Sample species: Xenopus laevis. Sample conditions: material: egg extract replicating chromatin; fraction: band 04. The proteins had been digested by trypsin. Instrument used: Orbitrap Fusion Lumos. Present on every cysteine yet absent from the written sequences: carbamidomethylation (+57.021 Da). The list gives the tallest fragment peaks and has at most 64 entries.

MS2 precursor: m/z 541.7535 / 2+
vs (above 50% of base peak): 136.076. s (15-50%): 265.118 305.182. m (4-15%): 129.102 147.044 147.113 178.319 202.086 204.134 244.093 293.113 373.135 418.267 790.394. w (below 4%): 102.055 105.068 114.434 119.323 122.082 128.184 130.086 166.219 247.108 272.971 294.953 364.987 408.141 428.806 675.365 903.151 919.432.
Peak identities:
| m/z | ion |
|---|---|
| 102.055 | E immonium |
| 129.102 | y1-H2O |
| 130.086 | y1-NH3 |
| 136.076 | Y immonium |
| 147.113 | y1 |
| 204.134 | y2 |
| 244.093 | int(DQ) |
| 265.118 | a2 |
| 293.113 | b2 |
| 305.182 | y3 |
| 373.135 | int(EDQ) |
| 408.141 | b3 |
| 418.267 | y4 |
| 675.365 | y6 |
| 790.394 | y7 |
| 919.432 | y8 |
Proposed sequence: YEDQEITGK, 75%; else YEDQELTGK, 20%
Neutral mass: 1081.492 Da